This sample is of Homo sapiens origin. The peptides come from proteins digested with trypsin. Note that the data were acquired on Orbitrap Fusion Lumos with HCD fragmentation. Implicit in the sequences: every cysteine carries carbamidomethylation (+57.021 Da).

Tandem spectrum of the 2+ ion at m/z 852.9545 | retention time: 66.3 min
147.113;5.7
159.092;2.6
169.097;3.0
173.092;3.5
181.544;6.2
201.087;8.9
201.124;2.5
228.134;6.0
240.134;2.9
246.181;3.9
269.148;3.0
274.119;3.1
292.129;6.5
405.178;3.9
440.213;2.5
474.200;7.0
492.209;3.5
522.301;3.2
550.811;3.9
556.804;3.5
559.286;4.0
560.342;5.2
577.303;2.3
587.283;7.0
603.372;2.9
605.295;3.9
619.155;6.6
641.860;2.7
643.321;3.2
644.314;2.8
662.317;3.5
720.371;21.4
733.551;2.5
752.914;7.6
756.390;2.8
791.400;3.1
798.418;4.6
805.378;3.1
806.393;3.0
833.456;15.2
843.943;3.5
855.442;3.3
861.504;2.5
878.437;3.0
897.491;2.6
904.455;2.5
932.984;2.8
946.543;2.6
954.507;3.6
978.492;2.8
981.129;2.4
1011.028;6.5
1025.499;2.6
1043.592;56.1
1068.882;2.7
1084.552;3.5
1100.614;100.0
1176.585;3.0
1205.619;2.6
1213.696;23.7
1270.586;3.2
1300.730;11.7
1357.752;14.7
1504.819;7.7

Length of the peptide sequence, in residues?
Residues: 16.

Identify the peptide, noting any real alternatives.
1) AEFGSLGPLLCSQVVK | 99%

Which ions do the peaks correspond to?
y1: 147.113
y2: 246.181
y5: 560.342
y6: 720.371
y7: 833.456
y8: 946.543
y9: 1043.592
y9++: 522.301
y10: 1100.614
y10++: 550.811
y11: 1213.696
y12: 1300.730
y13: 1357.752
y14: 1504.819
y14++: 752.914
b2: 201.087
b4: 405.178
b5: 492.209
b6: 605.295
b7: 662.317
y12-H2O++: 641.860
b5-H2O: 474.200
b6-H2O: 587.283
a2: 173.092
a6: 577.303
p-H2O++: 843.943
int. SL: 201.124
int. QV: 228.134
int. FGS-H2O: 274.119
int. FGS: 292.129

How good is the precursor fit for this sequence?
By calculation the m/z is 852.9531, which means an error of +1.6 ppm.

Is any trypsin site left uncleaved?
None.

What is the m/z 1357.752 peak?
The ion observed at m/z 1357.752 is y13. It represents the last 13 residues (GSLGPLLCSQVVK), charge 1+.